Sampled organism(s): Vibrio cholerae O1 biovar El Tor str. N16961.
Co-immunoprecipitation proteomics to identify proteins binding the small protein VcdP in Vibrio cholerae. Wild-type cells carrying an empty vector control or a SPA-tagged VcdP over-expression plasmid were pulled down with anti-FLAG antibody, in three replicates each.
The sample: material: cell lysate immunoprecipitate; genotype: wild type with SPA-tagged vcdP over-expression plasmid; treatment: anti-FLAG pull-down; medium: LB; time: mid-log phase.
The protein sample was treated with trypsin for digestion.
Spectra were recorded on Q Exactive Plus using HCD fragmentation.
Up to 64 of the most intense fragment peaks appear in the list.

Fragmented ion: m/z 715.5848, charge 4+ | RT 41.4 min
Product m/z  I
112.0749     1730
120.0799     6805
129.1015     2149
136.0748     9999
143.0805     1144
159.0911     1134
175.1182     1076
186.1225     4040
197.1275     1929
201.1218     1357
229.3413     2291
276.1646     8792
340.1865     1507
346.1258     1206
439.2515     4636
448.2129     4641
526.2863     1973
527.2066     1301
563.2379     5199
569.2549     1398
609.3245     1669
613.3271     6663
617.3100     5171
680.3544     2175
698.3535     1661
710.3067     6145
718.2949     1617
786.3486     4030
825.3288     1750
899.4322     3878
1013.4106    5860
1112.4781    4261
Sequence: AASEGELAGILGYTEDAVVSTDFN[Deamidated]GDTR, 90%
Theoretical neutral mass: 2858.3094 Da | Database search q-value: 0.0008 | Source protein: Glyceraldehyde-3-phosphate dehydrogenase (VC_2000, Q9KQJ8) | Organism: Vibrio cholerae
Fragment ions: 175.1182: y1; 276.1646: y2; 448.2129: y4; 563.2379: y5; 710.3067: y6; 825.3288: y7; 1013.4106: y9; 1112.4781: y10; 143.0805: b2; 786.3486: b9; 899.4322: b10; 527.2066: b6-H2O; 120.0799: F immonium; 136.0748: Y immonium